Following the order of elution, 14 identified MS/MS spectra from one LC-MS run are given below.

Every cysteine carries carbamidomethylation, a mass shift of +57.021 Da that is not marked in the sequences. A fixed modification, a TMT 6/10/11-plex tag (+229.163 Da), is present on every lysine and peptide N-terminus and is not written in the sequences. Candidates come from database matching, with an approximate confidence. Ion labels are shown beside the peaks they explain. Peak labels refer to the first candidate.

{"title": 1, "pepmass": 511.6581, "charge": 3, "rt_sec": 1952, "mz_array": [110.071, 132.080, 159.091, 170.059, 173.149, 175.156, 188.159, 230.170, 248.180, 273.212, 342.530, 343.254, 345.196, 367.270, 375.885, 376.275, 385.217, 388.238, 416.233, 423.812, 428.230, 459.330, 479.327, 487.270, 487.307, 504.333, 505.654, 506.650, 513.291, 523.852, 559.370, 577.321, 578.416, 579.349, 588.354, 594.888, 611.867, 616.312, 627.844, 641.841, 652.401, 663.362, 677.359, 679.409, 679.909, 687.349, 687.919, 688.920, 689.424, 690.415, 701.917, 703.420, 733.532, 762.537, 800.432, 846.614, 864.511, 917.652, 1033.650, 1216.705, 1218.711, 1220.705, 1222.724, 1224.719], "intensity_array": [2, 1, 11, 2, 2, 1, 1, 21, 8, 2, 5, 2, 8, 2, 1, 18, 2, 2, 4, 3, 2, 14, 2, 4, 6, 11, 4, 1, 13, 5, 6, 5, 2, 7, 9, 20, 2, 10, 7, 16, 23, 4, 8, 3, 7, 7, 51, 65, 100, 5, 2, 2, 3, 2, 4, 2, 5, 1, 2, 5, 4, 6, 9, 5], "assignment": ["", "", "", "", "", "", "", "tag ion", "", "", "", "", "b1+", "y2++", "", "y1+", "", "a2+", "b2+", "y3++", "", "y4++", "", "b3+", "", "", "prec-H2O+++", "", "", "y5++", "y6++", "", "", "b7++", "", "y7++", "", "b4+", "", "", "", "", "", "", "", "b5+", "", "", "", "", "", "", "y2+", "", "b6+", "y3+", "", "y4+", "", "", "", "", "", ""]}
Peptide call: DAAEAIKK - 99%

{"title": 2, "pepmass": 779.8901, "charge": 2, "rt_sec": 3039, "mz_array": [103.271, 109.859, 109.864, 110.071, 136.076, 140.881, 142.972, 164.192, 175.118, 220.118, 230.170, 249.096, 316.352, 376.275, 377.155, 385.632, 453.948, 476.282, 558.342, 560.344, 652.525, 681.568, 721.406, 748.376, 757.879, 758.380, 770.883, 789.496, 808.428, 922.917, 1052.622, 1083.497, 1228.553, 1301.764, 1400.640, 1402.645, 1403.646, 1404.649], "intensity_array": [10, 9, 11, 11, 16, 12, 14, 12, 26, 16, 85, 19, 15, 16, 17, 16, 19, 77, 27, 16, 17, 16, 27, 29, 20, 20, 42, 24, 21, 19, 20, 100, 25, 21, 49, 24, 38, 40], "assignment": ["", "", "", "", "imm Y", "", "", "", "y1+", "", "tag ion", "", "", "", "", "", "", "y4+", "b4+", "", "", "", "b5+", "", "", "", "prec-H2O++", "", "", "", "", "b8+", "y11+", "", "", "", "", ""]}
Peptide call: TGGLYSCDITSR - 99%

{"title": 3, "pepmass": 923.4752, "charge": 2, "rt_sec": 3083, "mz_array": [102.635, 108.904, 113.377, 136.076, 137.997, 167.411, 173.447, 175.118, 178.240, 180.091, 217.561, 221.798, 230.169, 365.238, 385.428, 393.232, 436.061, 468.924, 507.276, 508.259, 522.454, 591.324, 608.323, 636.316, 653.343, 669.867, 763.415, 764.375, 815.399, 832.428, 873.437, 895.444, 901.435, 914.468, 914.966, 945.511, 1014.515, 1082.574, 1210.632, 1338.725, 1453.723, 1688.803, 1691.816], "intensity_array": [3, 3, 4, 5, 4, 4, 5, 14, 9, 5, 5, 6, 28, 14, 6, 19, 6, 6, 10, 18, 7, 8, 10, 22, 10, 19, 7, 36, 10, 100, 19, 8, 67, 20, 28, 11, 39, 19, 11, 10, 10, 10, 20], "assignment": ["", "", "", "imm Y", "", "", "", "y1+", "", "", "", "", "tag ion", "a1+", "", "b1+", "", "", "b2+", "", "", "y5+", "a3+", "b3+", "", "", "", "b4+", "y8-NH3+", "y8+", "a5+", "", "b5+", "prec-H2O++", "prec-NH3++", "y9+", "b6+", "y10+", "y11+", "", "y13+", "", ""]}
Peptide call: YNEQHIPGSPFTAR - 99%

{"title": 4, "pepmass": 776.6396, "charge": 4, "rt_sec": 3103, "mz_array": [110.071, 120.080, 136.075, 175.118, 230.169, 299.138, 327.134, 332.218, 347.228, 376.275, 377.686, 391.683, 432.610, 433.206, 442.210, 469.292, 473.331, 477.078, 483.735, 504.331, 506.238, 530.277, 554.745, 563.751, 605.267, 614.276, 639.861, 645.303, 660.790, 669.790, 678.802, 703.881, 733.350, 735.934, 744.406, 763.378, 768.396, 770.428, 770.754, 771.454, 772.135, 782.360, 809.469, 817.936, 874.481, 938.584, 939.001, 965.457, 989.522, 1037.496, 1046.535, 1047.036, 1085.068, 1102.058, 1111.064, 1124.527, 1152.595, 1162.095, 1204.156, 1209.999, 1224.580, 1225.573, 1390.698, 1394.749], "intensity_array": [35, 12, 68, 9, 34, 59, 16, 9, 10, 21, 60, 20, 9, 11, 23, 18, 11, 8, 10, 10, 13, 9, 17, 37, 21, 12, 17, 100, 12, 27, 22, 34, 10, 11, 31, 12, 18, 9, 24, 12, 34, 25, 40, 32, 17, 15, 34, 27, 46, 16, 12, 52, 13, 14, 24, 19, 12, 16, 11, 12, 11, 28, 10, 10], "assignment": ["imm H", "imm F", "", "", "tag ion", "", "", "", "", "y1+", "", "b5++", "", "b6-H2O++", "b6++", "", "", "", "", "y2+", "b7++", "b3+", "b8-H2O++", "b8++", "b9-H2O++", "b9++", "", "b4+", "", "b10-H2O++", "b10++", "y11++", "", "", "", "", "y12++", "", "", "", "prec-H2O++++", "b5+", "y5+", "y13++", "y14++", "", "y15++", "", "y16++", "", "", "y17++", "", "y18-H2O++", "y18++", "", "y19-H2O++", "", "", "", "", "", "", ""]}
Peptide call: DGQDHTQDTELVETRPAGDGTFQK - 99%

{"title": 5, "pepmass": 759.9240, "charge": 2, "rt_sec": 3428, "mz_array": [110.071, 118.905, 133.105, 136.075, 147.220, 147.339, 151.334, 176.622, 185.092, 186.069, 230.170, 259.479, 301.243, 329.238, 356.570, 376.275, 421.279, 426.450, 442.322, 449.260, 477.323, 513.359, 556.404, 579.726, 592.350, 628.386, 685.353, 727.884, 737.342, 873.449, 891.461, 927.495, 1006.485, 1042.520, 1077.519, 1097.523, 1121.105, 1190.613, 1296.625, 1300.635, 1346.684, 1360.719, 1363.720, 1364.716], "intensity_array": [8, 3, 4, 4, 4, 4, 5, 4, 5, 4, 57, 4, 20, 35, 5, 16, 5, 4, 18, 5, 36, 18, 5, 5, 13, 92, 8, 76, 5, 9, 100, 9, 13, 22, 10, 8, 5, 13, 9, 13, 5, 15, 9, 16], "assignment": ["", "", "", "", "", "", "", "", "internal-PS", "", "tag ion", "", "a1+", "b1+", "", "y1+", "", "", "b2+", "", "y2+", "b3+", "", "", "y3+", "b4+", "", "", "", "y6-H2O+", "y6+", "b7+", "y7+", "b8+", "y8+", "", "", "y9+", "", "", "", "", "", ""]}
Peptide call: VLADPSDDTK - 99%

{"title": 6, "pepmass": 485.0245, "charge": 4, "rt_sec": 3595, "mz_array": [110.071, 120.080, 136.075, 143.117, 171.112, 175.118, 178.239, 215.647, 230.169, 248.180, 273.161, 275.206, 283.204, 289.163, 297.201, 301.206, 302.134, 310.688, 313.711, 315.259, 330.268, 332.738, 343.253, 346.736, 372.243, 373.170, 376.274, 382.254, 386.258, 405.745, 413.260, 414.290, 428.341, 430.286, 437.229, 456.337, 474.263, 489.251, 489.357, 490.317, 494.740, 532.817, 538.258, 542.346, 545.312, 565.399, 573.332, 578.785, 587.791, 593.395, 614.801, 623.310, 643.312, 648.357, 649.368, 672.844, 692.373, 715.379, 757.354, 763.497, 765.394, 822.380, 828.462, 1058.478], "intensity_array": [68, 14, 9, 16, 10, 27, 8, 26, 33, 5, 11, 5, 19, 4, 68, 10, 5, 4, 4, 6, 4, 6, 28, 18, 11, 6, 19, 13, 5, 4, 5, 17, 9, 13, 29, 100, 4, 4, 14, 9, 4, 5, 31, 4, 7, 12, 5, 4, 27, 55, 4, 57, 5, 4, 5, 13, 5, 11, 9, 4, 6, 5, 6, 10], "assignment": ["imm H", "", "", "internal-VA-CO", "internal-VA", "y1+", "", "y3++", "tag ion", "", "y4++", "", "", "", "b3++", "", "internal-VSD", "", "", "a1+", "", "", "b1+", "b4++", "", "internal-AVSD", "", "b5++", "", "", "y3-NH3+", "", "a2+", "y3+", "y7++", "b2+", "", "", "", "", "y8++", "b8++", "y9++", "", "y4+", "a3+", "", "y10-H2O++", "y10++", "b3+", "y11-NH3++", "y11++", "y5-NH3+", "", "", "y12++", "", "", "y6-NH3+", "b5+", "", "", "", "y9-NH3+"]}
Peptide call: LLHVAVSDVNDDVRR - 99%

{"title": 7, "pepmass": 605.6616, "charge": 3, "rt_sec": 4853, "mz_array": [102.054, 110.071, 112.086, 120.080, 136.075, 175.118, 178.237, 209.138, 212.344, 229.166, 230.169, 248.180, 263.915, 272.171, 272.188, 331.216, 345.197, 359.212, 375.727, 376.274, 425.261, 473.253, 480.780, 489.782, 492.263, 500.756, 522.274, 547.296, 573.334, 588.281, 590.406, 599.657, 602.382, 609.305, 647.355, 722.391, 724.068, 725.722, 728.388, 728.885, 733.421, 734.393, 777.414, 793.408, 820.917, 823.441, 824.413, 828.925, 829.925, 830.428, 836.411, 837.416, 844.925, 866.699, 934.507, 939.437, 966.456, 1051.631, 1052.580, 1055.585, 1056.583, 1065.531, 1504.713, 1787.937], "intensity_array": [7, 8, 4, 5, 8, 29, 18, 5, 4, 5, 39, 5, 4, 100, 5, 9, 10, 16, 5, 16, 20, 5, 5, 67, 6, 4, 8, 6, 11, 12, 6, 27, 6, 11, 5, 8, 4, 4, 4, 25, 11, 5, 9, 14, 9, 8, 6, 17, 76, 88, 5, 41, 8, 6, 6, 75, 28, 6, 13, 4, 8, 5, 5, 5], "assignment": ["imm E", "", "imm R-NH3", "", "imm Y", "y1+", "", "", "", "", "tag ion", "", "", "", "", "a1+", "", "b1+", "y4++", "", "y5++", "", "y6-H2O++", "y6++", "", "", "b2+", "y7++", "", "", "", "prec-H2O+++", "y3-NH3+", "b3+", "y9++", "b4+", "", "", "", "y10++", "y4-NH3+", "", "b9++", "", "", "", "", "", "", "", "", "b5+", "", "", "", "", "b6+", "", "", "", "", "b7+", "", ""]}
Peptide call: EYSLDEVMKSR - 99%

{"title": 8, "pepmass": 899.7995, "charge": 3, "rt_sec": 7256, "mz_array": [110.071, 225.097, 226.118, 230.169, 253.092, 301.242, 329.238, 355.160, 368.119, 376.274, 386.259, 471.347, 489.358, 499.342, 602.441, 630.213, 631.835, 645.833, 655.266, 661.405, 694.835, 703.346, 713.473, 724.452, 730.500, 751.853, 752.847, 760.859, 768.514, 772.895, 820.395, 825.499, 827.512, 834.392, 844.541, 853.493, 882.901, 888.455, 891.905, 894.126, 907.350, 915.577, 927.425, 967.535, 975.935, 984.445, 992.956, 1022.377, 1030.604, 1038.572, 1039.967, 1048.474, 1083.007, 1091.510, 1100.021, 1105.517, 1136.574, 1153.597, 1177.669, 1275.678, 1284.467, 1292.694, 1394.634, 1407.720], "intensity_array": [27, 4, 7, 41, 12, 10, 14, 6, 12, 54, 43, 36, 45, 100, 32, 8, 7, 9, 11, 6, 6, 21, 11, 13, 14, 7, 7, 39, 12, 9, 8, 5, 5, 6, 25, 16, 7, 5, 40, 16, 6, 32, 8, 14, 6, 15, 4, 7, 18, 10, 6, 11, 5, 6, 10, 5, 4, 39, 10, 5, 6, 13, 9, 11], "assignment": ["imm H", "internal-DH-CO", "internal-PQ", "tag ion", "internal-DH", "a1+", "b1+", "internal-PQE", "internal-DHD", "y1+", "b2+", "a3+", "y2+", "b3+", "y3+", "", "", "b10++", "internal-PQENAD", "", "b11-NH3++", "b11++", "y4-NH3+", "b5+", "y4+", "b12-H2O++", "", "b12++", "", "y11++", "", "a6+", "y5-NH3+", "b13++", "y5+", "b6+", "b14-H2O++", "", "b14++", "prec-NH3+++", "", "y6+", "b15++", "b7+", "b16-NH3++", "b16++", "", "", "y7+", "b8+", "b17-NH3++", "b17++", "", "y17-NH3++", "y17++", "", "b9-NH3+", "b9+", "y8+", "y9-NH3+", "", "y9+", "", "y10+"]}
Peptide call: VGIPQENADHDDFDANQLLK - 99%

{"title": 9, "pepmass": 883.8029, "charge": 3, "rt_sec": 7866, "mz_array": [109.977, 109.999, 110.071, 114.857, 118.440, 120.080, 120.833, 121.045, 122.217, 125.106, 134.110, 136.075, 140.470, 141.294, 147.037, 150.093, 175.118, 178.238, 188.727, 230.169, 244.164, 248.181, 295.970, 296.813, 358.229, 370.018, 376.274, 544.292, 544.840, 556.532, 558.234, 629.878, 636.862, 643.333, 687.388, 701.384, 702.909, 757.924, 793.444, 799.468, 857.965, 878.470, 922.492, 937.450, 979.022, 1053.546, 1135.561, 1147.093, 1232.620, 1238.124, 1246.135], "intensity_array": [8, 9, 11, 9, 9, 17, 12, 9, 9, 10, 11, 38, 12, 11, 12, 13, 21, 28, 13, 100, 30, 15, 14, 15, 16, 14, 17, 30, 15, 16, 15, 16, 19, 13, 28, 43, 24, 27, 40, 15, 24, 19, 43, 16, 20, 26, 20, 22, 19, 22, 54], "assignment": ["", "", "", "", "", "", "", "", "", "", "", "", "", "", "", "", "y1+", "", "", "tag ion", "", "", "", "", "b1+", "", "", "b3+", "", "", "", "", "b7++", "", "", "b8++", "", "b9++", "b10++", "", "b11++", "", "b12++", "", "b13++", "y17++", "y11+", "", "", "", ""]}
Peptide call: QADLEKEELAEELTSSVSGR - 99%

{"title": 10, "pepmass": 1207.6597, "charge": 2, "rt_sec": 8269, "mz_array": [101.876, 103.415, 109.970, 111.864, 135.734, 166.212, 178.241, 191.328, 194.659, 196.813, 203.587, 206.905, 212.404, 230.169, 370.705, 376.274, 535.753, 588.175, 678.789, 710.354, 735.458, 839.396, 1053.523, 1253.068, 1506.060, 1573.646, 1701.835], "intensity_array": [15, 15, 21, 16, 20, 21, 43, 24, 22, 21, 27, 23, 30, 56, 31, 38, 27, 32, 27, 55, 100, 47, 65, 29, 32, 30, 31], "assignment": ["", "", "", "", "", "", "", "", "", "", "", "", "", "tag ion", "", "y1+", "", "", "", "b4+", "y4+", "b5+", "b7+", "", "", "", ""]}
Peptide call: TYTDELTPIESTVPVYK - 90%

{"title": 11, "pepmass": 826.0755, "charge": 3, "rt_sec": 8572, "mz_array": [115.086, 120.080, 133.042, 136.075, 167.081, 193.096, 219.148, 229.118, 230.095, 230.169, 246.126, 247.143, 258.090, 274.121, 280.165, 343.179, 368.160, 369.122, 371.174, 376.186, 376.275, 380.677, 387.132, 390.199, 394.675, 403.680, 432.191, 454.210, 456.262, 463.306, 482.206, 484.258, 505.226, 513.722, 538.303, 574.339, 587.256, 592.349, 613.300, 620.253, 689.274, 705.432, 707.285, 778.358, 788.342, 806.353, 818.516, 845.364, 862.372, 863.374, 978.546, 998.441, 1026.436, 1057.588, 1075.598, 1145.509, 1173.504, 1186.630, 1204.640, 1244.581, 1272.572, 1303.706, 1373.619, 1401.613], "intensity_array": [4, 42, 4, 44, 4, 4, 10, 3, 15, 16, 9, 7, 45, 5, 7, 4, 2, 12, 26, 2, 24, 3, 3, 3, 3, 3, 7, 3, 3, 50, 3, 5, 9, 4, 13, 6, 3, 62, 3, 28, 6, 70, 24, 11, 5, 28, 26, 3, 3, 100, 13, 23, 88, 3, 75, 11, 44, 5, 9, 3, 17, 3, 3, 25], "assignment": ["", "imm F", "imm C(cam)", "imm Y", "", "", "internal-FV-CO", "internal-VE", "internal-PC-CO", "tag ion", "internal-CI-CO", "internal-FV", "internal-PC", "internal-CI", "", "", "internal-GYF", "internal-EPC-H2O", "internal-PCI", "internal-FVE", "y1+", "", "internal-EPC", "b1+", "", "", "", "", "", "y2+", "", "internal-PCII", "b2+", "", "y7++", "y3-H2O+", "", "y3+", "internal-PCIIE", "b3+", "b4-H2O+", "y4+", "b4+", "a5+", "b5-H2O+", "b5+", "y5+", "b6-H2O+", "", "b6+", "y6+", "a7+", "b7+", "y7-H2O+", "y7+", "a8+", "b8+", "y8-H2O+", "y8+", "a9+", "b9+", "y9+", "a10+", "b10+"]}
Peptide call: CDDSVGYFVEPCIIESK - 99%

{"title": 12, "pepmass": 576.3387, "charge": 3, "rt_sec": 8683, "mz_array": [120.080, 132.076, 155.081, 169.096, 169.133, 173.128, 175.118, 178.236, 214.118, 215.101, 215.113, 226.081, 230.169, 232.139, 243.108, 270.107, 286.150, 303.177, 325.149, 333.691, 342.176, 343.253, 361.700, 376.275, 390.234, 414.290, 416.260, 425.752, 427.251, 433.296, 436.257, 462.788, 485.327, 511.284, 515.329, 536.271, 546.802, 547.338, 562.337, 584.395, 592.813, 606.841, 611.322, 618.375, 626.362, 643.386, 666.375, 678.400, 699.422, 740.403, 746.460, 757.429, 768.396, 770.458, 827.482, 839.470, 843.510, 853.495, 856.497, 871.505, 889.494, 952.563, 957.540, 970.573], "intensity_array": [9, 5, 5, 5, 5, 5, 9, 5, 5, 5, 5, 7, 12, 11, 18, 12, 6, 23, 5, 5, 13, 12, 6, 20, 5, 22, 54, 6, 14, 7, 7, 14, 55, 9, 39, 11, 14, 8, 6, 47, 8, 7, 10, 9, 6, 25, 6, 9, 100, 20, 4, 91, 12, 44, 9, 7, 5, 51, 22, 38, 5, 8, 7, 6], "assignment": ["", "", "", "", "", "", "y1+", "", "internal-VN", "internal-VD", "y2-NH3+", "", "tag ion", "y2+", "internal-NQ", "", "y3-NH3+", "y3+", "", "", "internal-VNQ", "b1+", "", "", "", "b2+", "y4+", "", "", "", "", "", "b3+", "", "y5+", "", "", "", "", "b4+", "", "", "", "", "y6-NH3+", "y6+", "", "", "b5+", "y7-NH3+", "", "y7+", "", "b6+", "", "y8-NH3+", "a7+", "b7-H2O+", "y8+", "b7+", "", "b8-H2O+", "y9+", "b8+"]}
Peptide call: LAAVDATVNQVLAGR - 99%

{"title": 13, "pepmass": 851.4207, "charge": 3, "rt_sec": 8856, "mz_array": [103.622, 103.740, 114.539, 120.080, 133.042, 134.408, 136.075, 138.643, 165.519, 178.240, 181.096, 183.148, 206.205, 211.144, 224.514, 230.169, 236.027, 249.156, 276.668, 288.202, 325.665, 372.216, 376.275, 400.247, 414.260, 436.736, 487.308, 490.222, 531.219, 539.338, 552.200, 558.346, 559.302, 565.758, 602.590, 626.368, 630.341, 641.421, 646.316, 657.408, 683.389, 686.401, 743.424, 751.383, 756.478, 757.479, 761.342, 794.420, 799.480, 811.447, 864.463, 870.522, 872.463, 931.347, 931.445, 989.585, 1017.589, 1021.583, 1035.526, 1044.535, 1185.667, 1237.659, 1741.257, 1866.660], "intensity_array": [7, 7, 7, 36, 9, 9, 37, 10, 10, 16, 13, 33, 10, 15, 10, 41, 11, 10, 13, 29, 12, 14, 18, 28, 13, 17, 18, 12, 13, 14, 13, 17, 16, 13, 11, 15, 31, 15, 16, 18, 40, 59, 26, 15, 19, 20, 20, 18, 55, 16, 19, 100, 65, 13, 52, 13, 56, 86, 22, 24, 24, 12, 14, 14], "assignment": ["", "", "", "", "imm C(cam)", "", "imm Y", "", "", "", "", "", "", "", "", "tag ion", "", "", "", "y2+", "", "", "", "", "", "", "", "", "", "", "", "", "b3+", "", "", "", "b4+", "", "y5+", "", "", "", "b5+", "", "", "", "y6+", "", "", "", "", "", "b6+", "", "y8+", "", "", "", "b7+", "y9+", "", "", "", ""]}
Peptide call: SNQALEYCAELLGLDQDDLR - 99%

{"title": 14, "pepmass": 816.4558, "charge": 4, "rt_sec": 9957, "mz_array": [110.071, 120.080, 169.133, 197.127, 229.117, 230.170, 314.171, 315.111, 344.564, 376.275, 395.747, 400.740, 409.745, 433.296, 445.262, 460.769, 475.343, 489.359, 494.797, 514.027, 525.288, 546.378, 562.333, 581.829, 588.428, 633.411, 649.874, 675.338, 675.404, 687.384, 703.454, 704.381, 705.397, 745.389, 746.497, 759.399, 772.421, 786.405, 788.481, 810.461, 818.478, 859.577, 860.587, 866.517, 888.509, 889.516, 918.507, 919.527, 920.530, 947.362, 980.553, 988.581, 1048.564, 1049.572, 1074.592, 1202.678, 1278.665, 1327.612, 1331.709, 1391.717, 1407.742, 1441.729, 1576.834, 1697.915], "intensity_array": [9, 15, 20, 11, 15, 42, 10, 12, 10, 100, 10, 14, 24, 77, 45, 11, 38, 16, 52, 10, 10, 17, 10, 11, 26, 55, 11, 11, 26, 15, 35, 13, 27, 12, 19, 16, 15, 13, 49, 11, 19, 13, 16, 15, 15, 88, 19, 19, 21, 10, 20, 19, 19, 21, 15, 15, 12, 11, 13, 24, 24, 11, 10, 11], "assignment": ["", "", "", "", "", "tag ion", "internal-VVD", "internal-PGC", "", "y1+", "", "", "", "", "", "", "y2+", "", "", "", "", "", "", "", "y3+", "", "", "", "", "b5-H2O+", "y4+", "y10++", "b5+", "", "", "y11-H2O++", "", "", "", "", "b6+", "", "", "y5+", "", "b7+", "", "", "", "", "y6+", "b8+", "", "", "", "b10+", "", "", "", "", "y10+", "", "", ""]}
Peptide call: TISSSLAVVDLIDAIQPGCINYDLVK - 90%

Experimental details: Sample species: Felis catus. Sample details: material: kidney cortex. Protein digestion was performed with trypsin. Analysis was carried out on Orbitrap Fusion Lumos.